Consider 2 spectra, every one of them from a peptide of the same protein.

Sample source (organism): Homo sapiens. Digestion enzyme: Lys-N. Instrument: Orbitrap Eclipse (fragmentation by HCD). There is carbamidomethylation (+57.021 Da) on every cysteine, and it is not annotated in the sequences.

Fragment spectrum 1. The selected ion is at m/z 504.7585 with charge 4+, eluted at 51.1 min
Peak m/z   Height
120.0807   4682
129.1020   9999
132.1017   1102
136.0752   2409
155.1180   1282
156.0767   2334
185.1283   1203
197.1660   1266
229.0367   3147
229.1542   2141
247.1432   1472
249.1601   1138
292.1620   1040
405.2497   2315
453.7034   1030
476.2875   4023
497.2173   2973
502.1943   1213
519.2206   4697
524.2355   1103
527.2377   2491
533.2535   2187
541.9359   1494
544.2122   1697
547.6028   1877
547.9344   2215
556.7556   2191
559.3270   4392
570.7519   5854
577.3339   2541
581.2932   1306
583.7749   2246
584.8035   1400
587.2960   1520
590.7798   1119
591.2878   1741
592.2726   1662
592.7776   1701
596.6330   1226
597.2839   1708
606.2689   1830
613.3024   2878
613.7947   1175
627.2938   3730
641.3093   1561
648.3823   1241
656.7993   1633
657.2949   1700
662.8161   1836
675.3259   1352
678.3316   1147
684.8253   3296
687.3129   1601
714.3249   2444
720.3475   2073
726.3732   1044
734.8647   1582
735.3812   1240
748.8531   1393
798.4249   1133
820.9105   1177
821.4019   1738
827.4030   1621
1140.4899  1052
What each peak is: 229.1542 (y2); 590.7798 (y10^2+); 641.3093 (y11^2+); 684.8253 (y12^2+); 720.3475 (y13^2+); 292.1620 (b2); 405.2497 (b3); 476.2875 (b4); 577.3339 (b5); 648.3823 (b6); 820.9105 (b15^2+); 547.6028 (b15^3+); 596.6330 (b16^3+); 559.3270 (b5-18); 533.2535 (b10-17^2+); 120.0807 (imm(F)); 136.0752 (imm(Y)); 547.9344 (b15^3+ iso1)
Best candidate: KYLATASTMDHARHGFLP
How sure: secure
Lower-ranked matches: nothing close

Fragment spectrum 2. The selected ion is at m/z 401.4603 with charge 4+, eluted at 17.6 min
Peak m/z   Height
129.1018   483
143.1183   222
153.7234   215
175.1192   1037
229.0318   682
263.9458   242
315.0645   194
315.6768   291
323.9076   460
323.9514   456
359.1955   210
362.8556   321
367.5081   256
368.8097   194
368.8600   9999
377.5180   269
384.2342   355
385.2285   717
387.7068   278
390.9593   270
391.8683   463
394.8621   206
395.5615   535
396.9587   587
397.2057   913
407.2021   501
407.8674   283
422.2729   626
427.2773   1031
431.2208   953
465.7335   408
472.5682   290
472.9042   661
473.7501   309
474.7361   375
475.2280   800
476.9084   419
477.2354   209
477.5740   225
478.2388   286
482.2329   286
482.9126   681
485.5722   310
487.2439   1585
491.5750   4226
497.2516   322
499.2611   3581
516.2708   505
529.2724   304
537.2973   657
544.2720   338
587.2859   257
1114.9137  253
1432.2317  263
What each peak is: 175.1192 (y1); 315.6768 (y5^2+); 359.1955 (y6^2+); 387.7068 (y7^2+); 431.2208 (y8^2+); 368.8600 (y10^3+); 407.2021 (y11^3+); 478.2388 (y13^3+); 497.2516 (y14^3+); 384.2342 (b4); 499.2611 (b5); 487.2439 (b10^2+); 476.9084 (b14^3+); 385.2285 (y3-17); 516.2708 (y4-17); 544.2720 (y10-17^2+); 482.2329 (b5-17); 143.1183 (a2); 396.9587 (parent-18^4+); 397.2057 (parent-17^4+)
Best candidate: LGGRDSRSGSPMARR
How sure: secure
Lower-ranked matches: nothing close

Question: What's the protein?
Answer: Myelin basic protein (MBP, P02686).

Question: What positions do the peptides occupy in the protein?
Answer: KYLATASTMDHARHGFLP (147-164), LGGRDSRSGSPMARR (290-304).

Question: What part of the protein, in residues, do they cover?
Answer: Covered residues: 33/304 (11%).